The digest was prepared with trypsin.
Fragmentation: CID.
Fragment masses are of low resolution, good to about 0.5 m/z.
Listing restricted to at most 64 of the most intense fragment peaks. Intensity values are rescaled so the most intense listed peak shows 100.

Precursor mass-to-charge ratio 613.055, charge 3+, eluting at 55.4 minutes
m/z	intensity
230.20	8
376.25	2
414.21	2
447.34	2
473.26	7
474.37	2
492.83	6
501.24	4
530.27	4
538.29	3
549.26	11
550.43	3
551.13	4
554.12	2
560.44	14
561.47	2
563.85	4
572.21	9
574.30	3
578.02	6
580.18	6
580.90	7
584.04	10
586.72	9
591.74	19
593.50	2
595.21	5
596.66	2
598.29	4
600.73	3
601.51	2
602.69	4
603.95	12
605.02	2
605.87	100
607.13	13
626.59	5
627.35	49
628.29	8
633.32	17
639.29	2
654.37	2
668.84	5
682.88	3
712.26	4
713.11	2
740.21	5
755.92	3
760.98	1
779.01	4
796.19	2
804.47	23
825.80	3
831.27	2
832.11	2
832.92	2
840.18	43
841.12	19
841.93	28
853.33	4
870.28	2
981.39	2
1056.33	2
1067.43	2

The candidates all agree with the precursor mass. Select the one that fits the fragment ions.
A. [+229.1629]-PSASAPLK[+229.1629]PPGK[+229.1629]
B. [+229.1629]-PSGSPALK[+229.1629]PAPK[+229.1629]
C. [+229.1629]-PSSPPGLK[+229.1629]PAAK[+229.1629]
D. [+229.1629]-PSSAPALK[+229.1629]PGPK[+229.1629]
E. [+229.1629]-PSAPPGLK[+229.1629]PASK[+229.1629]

D

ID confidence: 99%
Peak identities:
* 376.25 = y1
* 414.21 = b2
* 501.24 = b3
* 530.27 = y3
* 549.26 = y6²⁺
* 572.21 = b4
* 605.87 = b8²⁺
* 607.13 = parent-H2O³⁺
* 627.35 = y4
* 628.29 = y4 M+1
* 633.32 = y8²⁺
* 654.37 = b9²⁺
* 668.84 = y9²⁺
* 682.88 = b10²⁺
* 740.21 = b6
* 755.92 = y11²⁺
* 853.33 = b7